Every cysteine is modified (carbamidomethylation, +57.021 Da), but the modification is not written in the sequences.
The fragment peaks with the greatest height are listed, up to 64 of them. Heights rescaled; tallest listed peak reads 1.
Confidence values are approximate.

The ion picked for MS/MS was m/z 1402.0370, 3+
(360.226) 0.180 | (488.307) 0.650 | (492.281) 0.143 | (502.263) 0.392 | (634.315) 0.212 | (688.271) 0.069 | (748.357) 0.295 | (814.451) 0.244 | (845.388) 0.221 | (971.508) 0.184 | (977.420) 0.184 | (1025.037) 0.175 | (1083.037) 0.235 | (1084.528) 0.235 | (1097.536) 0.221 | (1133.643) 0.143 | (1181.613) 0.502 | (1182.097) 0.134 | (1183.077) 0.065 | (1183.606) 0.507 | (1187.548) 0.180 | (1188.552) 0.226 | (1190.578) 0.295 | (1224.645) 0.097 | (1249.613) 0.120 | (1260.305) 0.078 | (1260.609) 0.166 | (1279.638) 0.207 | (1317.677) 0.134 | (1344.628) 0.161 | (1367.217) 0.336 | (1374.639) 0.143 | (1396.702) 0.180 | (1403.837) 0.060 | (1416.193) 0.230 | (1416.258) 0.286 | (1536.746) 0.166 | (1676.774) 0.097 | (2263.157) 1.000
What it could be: {"GFTTLNNNDPLWVVDGVVVDNGGIGYLNQSDIESIEVLK": "60%"}
Neutral mass: 4203.089 Da
Peaks accounted for:
- 2263.157: y21
- 488.307: y4
- 1181.613: y22²⁺
- 502.263: b5-H2O
- 748.357: b7
- 1416.258: y27²⁺
- 1188.552: b11 isotope
- 845.388: b8-NH3
- 634.315: b6
- 977.420: b9
- 1187.548: b11
- 1025.037: y19²⁺

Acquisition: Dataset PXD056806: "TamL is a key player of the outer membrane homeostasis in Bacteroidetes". Source organism: Flavobacterium johnsoniae. Recorded for this sample: medium: CYE medium. The protease used was trypsin. Acquired on timsTOF Pro.